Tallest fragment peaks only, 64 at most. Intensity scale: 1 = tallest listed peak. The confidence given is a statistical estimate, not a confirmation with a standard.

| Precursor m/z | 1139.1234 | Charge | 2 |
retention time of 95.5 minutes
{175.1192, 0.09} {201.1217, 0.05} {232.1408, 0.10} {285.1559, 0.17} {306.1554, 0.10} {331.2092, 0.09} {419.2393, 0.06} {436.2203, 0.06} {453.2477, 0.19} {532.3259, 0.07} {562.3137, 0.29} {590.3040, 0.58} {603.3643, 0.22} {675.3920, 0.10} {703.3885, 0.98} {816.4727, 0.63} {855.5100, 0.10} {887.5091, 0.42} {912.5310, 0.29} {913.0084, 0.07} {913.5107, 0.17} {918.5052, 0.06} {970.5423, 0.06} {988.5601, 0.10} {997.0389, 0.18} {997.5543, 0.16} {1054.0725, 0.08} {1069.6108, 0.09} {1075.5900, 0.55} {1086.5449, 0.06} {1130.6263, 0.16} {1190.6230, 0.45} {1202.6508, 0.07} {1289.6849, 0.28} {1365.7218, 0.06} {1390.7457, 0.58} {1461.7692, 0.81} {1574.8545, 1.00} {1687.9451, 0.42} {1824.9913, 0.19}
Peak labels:
175.1192: y1
232.1408: y2
331.2092: y3
855.5100: y9
912.5310: y10
1075.5900: y11
1190.6230: y12
1289.6849: y13
1390.7457: y14
1461.7692: y15
1574.8545: y16
1687.9451: y17
1824.9913: y18
913.0084: y18²⁺
997.0389: y20²⁺
1054.0725: y21²⁺
285.1559: b3
453.2477: b5
590.3040: b6
703.3885: b7
816.4727: b8
887.5091: b9
988.5601: b10
1202.6508: b12
1365.7218: b13
436.2203: b5-NH3
970.5423: b10-H2O
1069.6108: b11-H2O
562.3137: a6
675.3920: a7
201.1217: internal TV
306.1554: internal PAH
419.2393: internal PAHL
532.3259: internal PAHLL
603.3643: internal PAHLLA
Putative IDs:
1) VANPAHLLATVDYGGPVTAVVGR: 99%
Elemental formula: C102H165N29O30; Theoretical neutral mass: 2276.2277 Da; Precursor error: +2.0 ppm; Explained intensity: 94%; Bond coverage: 15 of 22; Source protein: Imidazole glycerol phosphate synthase subunit HisH (hisH, A1B385); Protein positions: 158-180; Species: Paracoccus denitrificans; Observed mass: 2276.232 Da

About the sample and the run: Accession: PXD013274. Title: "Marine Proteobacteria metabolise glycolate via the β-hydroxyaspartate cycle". Taxon: Paracoccus denitrificans PD1222. Experimental condition: strain: PD1222; material: cells; time: mid-exponential phase; extract: SDS lysate, tryptic peptides (SP3). The proteins underwent trypsin digestion. Instrument used: Q Exactive.